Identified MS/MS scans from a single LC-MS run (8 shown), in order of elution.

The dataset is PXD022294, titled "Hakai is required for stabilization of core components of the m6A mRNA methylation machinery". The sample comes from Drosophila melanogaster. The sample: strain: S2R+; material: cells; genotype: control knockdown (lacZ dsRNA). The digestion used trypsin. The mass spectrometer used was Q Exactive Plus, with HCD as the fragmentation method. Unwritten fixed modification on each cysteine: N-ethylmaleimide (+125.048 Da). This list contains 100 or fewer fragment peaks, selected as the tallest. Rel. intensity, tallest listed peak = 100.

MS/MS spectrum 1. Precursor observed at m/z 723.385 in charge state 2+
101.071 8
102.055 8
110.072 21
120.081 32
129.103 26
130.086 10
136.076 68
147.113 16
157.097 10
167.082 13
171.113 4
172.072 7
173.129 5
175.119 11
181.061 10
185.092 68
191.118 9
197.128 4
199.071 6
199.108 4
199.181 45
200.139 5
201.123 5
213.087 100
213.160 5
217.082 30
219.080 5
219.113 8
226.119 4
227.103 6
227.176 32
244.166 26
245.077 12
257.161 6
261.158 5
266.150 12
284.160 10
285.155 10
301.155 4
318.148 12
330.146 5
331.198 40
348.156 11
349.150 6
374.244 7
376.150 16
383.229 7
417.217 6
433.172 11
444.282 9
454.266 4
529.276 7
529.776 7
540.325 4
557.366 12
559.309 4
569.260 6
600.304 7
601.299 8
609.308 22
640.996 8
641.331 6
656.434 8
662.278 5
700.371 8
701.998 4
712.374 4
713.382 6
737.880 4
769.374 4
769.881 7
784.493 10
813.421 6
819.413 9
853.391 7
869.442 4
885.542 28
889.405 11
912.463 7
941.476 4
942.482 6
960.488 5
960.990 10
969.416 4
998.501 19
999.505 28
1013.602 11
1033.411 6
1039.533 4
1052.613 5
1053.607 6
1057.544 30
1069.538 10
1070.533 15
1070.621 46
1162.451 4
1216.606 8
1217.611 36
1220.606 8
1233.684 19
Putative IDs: {"(+26.02)-DAYGQTQVLLSPK": "85%"}
Mods: an acetaldehyde adduct on the N-terminus | Protein match: Aspartyl-tRNA synthetase, mitochondrial, isoform D (AspRS-m, M9PDL2) | Residues: 497-509 | Organism: Drosophila melanogaster
Assigned peaks:
m/z 147.113: y1
m/z 244.166: y2
m/z 331.198: y3
m/z 444.282: y4
m/z 557.366: y5
m/z 656.434: y6
m/z 784.493: y7
m/z 885.542: y8
m/z 1013.602: y9
m/z 1070.621: y10
m/z 1233.684: y11
m/z 213.087: b2
m/z 376.150: b3
m/z 433.172: b4
m/z 662.278: b6
m/z 889.405: b8
m/z 129.103: y1-H2O
m/z 130.086: y1-NH3
m/z 1052.613: y10-H2O
m/z 185.092: a2
m/z 348.156: a3
m/z 173.129: internal-LS-CO
m/z 199.181: internal-LL-CO
m/z 201.123: internal-LS
m/z 213.160: internal-VL
m/z 227.176: internal-LL
m/z 349.150: internal-YGQ
m/z 101.071: immonium Q
m/z 136.076: immonium Y
m/z 1053.607: y10-H2O M+1

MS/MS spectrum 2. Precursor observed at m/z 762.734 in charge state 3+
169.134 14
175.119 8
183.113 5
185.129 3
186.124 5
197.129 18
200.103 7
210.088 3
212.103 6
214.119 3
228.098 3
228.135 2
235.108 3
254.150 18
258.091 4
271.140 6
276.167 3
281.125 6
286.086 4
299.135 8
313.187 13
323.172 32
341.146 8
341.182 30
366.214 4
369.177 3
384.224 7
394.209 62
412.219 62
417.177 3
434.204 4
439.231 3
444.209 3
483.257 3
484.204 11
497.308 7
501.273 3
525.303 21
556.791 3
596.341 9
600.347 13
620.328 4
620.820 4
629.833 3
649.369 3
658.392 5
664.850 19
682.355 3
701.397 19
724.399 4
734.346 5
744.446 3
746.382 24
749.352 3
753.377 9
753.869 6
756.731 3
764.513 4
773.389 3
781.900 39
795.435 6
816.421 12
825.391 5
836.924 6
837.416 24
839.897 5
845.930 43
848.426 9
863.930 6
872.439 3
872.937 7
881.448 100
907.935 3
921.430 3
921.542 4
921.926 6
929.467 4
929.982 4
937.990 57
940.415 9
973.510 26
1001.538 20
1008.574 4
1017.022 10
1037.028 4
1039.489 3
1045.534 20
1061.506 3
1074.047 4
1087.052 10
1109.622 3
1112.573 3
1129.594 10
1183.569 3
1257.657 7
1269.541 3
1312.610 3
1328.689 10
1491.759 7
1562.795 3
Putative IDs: {"(+26.02)-LGGSALAQAYAQQGKDTPNLTR": "90%"}
Mods: an acetaldehyde adduct on the N-terminus | Protein match: Phosphoribosylformylglycinamidine synthase (Pfas, P35421) | Residues: 872-893 | Organism: Drosophila melanogaster
Assigned peaks:
m/z 175.119: y1
m/z 276.167: y2
m/z 600.347: y5
m/z 701.397: y6
m/z 816.421: y7
m/z 1001.538: y9
m/z 501.273: y9^2
m/z 1129.594: y10
m/z 1257.657: y11
m/z 1328.689: y12
m/z 664.850: y12^2
m/z 1491.759: y13
m/z 746.382: y13^2
m/z 1562.795: y14
m/z 781.900: y14^2
m/z 845.930: y15^2
m/z 881.448: y16^2
m/z 937.990: y17^2
m/z 973.510: y18^2
m/z 1017.022: y19^2
m/z 1045.534: y20^2
m/z 1074.047: y21^2
m/z 197.129: b2
m/z 254.150: b3
m/z 341.182: b4
m/z 412.219: b5
m/z 525.303: b6
m/z 596.341: b7
m/z 724.399: b8
m/z 795.435: b9
m/z 186.124: y3-H2O^2
m/z 1112.573: y10-NH3
m/z 556.791: y10-NH3^2
m/z 620.328: y11-H2O^2
m/z 620.820: y11-NH3^2
m/z 773.389: y14-NH3^2
m/z 836.924: y15-H2O^2
m/z 837.416: y15-NH3^2
m/z 872.439: y16-H2O^2
m/z 872.937: y16-NH3^2
m/z 1037.028: y20-NH3^2
m/z 323.172: b4-H2O
m/z 394.209: b5-H2O
m/z 169.134: a2
m/z 313.187: a4
m/z 384.224: a5
m/z 497.308: a6
m/z 756.731: prec-H2O^3
m/z 185.129: internal-AL
m/z 200.103: internal-AQ
m/z 212.103: internal-PN
m/z 228.135: internal-NL
m/z 235.108: internal-AY
m/z 271.140: internal-AQA
m/z 434.204: internal-AQAY

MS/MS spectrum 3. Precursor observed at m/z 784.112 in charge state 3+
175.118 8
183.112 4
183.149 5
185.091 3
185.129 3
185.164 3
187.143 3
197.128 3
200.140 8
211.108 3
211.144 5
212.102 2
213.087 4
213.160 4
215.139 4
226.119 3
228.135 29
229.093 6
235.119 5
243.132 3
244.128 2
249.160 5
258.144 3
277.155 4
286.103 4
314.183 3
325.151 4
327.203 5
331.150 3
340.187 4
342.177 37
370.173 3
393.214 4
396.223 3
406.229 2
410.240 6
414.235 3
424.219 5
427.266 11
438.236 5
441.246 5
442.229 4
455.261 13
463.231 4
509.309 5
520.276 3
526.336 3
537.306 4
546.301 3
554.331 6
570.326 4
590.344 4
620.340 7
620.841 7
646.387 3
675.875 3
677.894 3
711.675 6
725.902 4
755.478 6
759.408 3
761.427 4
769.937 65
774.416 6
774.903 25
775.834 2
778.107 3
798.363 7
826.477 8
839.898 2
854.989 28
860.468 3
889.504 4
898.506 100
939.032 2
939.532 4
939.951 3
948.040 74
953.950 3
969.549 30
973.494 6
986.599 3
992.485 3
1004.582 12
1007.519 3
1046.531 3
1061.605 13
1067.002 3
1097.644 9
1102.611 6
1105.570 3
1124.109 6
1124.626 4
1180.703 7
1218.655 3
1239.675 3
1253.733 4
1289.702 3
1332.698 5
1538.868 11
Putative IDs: {"LNNLVSGLPSTGVKPLNVGSVQR with an M+1 precursor": "99%"}
Mods: none | Chemical formula: C102H177N31O32
Assigned peaks:
m/z 175.118: y1
m/z 546.301: y5
m/z 759.408: y7
m/z 969.549: y9
m/z 1097.644: y10
m/z 1253.733: y12
m/z 677.894: y13^2
m/z 1538.868: y15
m/z 769.937: y15^2
m/z 826.477: y16^2
m/z 854.989: y17^2
m/z 898.506: y18^2
m/z 948.040: y19^2
m/z 1004.582: y20^2
m/z 1061.605: y21^2
m/z 228.135: b2
m/z 342.177: b3
m/z 455.261: b4
m/z 554.331: b5
m/z 590.344: y11-NH3^2
m/z 761.427: y15-NH3^2
m/z 889.504: y18-H2O^2
m/z 939.032: y19-H2O^2
m/z 939.532: y19-NH3^2
m/z 211.108: b2-NH3
m/z 325.151: b3-NH3
m/z 438.236: b4-NH3
m/z 537.306: b5-NH3
m/z 200.140: a2
m/z 314.183: a3
m/z 427.266: a4
m/z 526.336: a5
m/z 778.107: prec-NH3^3
m/z 183.149: internal-LP-CO
m/z 185.091: internal-PS
m/z 185.164: internal-LV-CO
m/z 211.144: internal-LP
m/z 213.160: internal-LV
m/z 226.119: internal-VSG-H2O
m/z 229.093: internal-NN
m/z 244.128: internal-VSG
m/z 258.144: internal-SGL
m/z 327.203: internal-NLV
m/z 414.235: internal-NLVS
m/z 441.246: internal-NNLV
m/z 442.229: internal-PSTGV
m/z 570.326: internal-PSTGVK

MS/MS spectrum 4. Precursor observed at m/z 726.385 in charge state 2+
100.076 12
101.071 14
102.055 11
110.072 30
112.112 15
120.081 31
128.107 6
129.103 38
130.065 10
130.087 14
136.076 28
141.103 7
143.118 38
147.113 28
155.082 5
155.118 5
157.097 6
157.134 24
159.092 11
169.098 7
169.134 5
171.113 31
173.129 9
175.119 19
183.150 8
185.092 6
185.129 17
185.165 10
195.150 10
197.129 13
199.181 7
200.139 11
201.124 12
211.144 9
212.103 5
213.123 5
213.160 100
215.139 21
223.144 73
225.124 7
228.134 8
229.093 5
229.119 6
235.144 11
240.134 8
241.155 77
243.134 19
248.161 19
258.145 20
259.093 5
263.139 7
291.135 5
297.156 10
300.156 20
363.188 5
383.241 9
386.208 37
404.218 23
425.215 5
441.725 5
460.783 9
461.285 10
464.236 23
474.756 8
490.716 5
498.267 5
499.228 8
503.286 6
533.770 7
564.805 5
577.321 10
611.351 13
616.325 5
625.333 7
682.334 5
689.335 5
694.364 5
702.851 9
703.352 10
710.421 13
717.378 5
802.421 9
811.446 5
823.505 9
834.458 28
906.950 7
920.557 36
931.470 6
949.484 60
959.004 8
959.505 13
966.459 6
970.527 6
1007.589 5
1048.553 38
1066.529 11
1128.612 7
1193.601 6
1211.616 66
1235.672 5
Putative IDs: {"(+26.02)-ITYVDGSLITDTK": "85%"}
Mods: an acetaldehyde adduct on the N-terminus | Protein match: TEP1-F (Tep4, M9PDR0) | Residues: 398-410 | Organism: Drosophila melanogaster
Assigned peaks:
m/z 147.113: y1
m/z 248.161: y2
m/z 363.188: y3
m/z 464.236: y4
m/z 577.321: y5
m/z 834.458: y8
m/z 949.484: y9
m/z 1048.553: y10
m/z 1211.616: y11
m/z 241.155: b2
m/z 404.218: b3
m/z 503.286: b4
m/z 129.103: y1-H2O
m/z 130.087: y1-NH3
m/z 931.470: y9-H2O
m/z 1193.601: y11-H2O
m/z 223.144: b2-H2O
m/z 386.208: b3-H2O
m/z 970.527: b9-H2O
m/z 112.112: a1
m/z 213.160: a2
m/z 717.378: prec-H2O^2
m/z 173.129: internal-SL-CO
m/z 197.129: internal-IT-H2O
m/z 201.124: internal-SL
m/z 215.139: internal-IT
m/z 235.144: internal-YV-CO
m/z 240.134: internal-GSL-H2O
m/z 258.145: internal-GSL
m/z 263.139: internal-YV
m/z 136.076: immonium Y

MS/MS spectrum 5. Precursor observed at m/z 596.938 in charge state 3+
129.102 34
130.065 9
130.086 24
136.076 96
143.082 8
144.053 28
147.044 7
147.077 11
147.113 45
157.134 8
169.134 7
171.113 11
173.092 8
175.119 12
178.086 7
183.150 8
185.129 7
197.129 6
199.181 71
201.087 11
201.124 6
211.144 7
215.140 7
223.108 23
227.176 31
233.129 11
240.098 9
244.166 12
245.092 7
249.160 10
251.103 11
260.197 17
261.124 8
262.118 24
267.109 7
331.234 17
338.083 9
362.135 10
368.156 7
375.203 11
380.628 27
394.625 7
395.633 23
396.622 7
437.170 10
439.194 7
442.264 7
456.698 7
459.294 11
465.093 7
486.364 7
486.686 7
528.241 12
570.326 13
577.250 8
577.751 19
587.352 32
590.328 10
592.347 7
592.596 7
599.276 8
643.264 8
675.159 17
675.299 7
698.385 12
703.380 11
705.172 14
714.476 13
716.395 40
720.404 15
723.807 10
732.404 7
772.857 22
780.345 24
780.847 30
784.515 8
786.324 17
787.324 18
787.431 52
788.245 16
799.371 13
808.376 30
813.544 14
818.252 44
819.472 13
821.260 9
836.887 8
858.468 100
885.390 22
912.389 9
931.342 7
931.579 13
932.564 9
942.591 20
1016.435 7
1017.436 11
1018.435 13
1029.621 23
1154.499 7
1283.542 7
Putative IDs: {"SSAYDQLIAAEQQAIK, carrying an iron(III) ion in place of three protons (+52.911 Da) at an undetermined site": "90%"}
Protein match: Staphylococcal nuclease domain-containing protein 1 (Tudor-SN, Q9W0S7) | Residues: 482-497 | Organism: Drosophila melanogaster
Assigned peaks:
m/z 147.113: y1
m/z 260.197: y2
m/z 331.234: y3
m/z 459.294: y4
m/z 587.352: y5
m/z 716.395: y6
m/z 787.431: y7
m/z 858.468: y8
m/z 705.172: b6
m/z 818.252: b7
m/z 931.342: b8
m/z 129.102: y1-H2O
m/z 130.086: y1-NH3
m/z 442.264: y4-NH3
m/z 570.326: y5-NH3
m/z 698.385: y6-H2O
m/z 147.077: a2
m/z 136.076: immonium Y

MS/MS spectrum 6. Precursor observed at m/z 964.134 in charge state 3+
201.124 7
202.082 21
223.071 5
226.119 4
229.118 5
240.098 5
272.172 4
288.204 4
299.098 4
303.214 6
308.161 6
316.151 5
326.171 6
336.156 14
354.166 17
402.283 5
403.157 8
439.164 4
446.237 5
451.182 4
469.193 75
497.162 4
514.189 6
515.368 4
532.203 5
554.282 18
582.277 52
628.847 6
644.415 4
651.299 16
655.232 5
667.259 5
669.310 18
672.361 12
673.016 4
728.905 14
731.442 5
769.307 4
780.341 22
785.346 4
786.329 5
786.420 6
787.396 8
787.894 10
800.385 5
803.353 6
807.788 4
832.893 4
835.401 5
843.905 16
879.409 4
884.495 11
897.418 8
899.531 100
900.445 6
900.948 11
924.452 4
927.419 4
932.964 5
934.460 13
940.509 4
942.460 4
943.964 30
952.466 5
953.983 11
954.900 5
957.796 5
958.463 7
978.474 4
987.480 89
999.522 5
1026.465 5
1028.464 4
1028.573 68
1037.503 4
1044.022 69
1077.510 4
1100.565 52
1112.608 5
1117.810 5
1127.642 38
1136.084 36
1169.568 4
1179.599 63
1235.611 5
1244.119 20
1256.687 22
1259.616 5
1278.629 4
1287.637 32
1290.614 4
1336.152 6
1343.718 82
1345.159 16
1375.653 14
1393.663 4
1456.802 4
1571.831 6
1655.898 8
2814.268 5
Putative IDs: {"NSNSESALISSISSSSASFSGSLSRPSSR with an M+1 precursor": "90%"}
Mods: none | Chemical formula: C116H193N37O49 | Protein match: Nuclear pore complex protein Nup153 (Nup153, Q9VXE6) | Residues: 1158-1186 | Organism: Drosophila melanogaster
Assigned peaks:
m/z 446.237: y4
m/z 800.385: y16^2
m/z 843.905: y17^2
m/z 900.445: y18^2
m/z 943.964: y19^2
m/z 987.480: y20^2
m/z 1044.022: y21^2
m/z 1100.565: y22^2
m/z 1136.084: y23^2
m/z 1179.599: y24^2
m/z 1244.119: y25^2
m/z 1287.637: y26^2
m/z 202.082: b2
m/z 403.157: b4
m/z 532.203: b5
m/z 803.353: b8
m/z 1290.614: b13
m/z 835.401: y17-NH3^2
m/z 978.474: y20-H2O^2
m/z 1235.611: y25-NH3^2
m/z 1278.629: y26-H2O^2
m/z 1336.152: y27-NH3^2
m/z 299.098: b3-NH3
m/z 514.189: b5-H2O
m/z 785.346: b8-H2O
m/z 786.329: b8-NH3
m/z 957.796: prec-H2O^3
m/z 900.948: y18^2 M+1

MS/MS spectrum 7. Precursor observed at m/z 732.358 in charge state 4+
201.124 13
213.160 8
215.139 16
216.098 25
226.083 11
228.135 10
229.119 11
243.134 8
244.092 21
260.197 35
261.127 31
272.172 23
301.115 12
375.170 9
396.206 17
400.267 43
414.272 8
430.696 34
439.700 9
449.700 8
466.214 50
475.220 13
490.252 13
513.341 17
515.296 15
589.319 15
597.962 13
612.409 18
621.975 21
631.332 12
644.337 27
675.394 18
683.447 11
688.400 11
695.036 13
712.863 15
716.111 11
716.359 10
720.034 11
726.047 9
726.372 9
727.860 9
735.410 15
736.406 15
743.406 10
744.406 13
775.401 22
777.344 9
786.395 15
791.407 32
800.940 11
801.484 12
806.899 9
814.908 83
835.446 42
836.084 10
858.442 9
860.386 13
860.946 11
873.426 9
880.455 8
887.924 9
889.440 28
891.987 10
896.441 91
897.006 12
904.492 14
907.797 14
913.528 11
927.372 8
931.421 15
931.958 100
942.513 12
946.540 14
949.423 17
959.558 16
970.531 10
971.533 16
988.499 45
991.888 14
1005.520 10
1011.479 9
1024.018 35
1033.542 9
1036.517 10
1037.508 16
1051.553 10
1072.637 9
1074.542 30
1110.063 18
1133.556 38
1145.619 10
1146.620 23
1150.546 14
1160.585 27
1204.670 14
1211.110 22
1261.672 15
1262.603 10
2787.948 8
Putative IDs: {"LM(+15.99)NETTATALAYGFYKNDLFEDKPR with an M+2 precursor": "99%"}
Mods: oxidation on M2 | Chemical formula: C131H198N32O42S | Protein match: Hsc70Cb, isoform G (Hsp110, M9MSL3) | Residues: 170-194 | Organism: Drosophila melanogaster
Assigned peaks:
m/z 272.172: y2
m/z 400.267: y3
m/z 515.296: y4
m/z 644.337: y5
m/z 791.407: y6
m/z 396.206: y6^2
m/z 904.492: y7
m/z 631.332: y10^2
m/z 712.863: y11^2
m/z 786.395: y12^2
m/z 814.908: y13^2
m/z 597.962: y14^3
m/z 931.958: y15^2
m/z 988.499: y16^2
m/z 1024.018: y17^2
m/z 1074.542: y18^2
m/z 1110.063: y19^2
m/z 1160.585: y20^2
m/z 1211.110: y21^2
m/z 261.127: b2
m/z 375.170: b3
m/z 777.344: b7
m/z 949.423: b9
m/z 1133.556: b11
m/z 896.441: b16^2
m/z 860.386: b8-H2O
m/z 931.421: b9-H2O
m/z 887.924: b16-NH3^2
m/z 201.124: internal-DL-CO
m/z 216.098: internal-NE-CO
m/z 226.083: internal-NE-H2O
m/z 229.119: internal-DL
m/z 244.092: internal-NE

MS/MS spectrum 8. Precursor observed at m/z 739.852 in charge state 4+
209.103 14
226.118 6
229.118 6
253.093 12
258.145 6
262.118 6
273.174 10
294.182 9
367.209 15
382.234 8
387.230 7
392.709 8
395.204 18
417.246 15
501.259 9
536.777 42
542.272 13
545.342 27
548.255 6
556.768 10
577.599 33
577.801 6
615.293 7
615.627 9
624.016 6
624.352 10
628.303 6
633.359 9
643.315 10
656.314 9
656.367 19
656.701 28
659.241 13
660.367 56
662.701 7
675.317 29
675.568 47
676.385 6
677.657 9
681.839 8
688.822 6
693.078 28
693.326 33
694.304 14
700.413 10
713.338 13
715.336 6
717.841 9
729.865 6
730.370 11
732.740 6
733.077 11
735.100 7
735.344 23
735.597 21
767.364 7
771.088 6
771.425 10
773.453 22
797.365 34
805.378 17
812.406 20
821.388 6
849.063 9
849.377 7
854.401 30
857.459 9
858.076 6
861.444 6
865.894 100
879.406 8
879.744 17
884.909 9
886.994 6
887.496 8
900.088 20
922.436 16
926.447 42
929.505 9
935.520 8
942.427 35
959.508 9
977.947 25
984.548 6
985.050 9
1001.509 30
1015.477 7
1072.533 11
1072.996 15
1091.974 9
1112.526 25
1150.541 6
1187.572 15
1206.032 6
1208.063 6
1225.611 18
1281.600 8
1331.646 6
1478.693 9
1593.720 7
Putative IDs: {"SVAHFNGVNWIHDYQDACIDKLER with an M+1 precursor": "99%"}
Mods: only the fixed ones | Chemical formula: C131H191N37O40S | Protein match: NAD(+) hydrolase sarm1 (Sarm, Q6IDD9) | Residues: 952-975 | Organism: Drosophila melanogaster
Assigned peaks:
m/z 417.246: y3
m/z 545.342: y4
m/z 273.174: y4^2
m/z 660.367: y5
m/z 773.453: y6
m/z 387.230: y6^2
m/z 1001.509: y7
m/z 501.259: y7^2
m/z 536.777: y8^2
m/z 1187.572: y9
m/z 1478.693: y11
m/z 1593.720: y12
m/z 797.365: y12^2
m/z 865.894: y13^2
m/z 577.599: y13^3
m/z 922.436: y14^2
m/z 615.293: y14^3
m/z 1015.477: y15^2
m/z 715.336: y16^3
m/z 1150.541: y18^2
m/z 767.364: y18^3
m/z 805.378: y19^3
m/z 854.401: y20^3
m/z 900.088: y21^3
m/z 675.317: y21^4
m/z 693.078: y22^4
m/z 717.841: y23^4
m/z 258.145: b3
m/z 395.204: b4
m/z 542.272: b5
m/z 656.314: b6
m/z 713.338: b7
m/z 812.406: b8
m/z 926.447: b9
m/z 1112.526: b10
m/z 556.768: b10^2
m/z 1225.611: b11
m/z 681.839: b12^2
m/z 884.909: b15^2
m/z 942.427: b16^2
m/z 977.947: b17^2
m/z 1091.974: b18^2
m/z 1206.032: b20^2
m/z 548.255: b10-NH3^2
m/z 367.209: a4
m/z 735.100: prec-H2O^4
m/z 735.344: prec-NH3^4
m/z 209.103: internal-AH
m/z 229.118: internal-ID
m/z 253.093: internal-HD
m/z 262.118: internal-FN
m/z 615.627: y14^3 M+1
m/z 675.568: y21^4 M+1
m/z 693.326: y22^4 M+1
m/z 735.597: prec-NH3^4 M+1